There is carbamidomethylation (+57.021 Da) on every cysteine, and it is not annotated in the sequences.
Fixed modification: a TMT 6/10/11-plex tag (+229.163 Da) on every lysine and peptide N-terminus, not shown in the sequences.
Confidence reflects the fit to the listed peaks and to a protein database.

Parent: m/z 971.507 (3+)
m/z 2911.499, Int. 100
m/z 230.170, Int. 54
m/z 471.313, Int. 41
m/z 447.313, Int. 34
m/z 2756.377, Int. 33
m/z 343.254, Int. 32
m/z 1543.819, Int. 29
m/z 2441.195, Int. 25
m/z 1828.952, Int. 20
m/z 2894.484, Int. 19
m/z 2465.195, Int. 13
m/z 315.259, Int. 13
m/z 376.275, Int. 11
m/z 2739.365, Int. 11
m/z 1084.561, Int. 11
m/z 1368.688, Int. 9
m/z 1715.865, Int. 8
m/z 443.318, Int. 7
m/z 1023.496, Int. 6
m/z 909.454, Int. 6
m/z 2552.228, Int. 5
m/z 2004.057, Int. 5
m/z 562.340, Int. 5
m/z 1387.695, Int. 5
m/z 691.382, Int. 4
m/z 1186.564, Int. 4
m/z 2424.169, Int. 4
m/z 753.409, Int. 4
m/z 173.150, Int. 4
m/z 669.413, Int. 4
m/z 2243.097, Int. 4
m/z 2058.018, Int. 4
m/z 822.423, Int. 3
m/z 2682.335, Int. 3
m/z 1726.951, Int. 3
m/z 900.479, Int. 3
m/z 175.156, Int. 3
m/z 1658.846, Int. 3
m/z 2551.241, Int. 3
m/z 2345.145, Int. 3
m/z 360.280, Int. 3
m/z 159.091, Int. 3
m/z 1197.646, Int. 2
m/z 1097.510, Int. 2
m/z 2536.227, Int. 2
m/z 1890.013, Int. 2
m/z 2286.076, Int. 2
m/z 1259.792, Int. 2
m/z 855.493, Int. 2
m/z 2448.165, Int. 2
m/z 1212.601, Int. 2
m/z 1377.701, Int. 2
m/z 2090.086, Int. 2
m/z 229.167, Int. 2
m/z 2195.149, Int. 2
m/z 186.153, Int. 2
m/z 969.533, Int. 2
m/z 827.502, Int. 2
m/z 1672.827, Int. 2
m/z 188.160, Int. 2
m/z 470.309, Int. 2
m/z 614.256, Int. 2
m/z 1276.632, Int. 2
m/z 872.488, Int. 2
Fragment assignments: y(1) at 376.275 | y(2) at 447.313 | y(3) at 562.340 | y(4) at 691.382 | y(5) at 822.423 | y(6) at 909.454 | y(7) at 1023.496 | y(8) at 1186.564 | y(9) at 1543.819 | y(10) at 1658.846 | y(11) at 1715.865 | y(12) at 1828.952 | y(14) at 2058.018 | y(16) at 2345.145 | b(1) at 343.254 | b(2) at 471.313 | b(4) at 669.413 | b(5) at 855.493 | b(6) at 969.533 | b(7) at 1084.561 | b(8) at 1197.646 | b(11) at 1726.951 | b(12) at 1890.013 | b(13) at 2004.057 | y(17)-18 at 2424.169 | y(17)-18(2+) at 1212.601 | y(18)-18 at 2552.228 | y(18)-18(2+) at 1276.632 | a(1) at 315.259 | a(2) at 443.318 | a(5) at 827.502 | internal-PTWND at 614.256 | immonium W at 159.091 | whole tag at 230.170
Proposed peptide: LQPTWNDLGDKYNSMEDAK
Match probability: 0.99
Elemental formula: C120[13C]12H205N28[15N]3O40S; Calculated monoisotopic mass: 2911.4994 Da; Intensity explained: 56%; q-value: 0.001; Protein's organism: Homo sapiens; Neutral mass: 2911.499 Da

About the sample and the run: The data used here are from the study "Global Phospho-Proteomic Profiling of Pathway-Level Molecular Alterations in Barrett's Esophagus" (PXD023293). The sample was obtained from Homo sapiens. Sample conditions: material: esophageal biopsy; multiplexed: Barrett's esophagus, paired adjacent normal and non-Barrett's control biopsies. Peptides were produced with trypsin as the protease. Spectrometer: Q Exactive HF-X. The software merged each recognised isotope cluster into one peak at charge 1.